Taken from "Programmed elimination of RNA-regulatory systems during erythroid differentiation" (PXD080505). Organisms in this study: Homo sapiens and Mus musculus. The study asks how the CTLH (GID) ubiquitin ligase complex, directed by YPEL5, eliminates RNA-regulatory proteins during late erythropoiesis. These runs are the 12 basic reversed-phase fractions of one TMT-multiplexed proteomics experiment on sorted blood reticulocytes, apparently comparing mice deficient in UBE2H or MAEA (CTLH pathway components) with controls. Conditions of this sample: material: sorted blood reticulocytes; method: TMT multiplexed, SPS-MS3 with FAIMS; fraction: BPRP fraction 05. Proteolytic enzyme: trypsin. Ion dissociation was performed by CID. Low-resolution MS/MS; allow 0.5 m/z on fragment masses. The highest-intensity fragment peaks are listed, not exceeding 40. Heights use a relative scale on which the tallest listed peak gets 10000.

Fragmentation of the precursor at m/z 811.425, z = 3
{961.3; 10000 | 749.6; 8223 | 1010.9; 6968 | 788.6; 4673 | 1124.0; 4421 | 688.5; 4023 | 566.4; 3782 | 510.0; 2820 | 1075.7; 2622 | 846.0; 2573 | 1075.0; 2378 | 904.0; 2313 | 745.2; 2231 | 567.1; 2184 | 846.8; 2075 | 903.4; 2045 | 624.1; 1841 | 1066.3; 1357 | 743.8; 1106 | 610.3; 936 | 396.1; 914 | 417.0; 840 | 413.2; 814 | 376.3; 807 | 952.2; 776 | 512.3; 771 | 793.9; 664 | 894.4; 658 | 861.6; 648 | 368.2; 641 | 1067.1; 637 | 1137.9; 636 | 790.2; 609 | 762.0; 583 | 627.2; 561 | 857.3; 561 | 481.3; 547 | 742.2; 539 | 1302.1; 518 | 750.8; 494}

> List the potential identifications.
WPEVDDDSIEDLGEVK(+229.16)K(+229.16) (0.99)

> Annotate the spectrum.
{"376.3": "y1", "417.0": "y3²⁺", "481.3": "y4²⁺", "510.0": "y5²⁺", "566.4": "y6²⁺", "624.1": "y7²⁺", "688.5": "y8²⁺", "745.2": "y9²⁺", "788.6": "y10²⁺", "846.0": "y11²⁺", "903.4": "y12²⁺", "961.3": "y13²⁺", "1010.9": "y14²⁺", "1075.0": "y15²⁺", "1124.0": "y16²⁺", "749.6": "y16³⁺", "413.2": "b3", "512.3": "b4", "627.2": "b5", "742.2": "b6", "857.3": "b7", "894.4": "y12-H2O²⁺", "952.2": "y13-H2O²⁺", "1066.3": "y15-H2O²⁺"}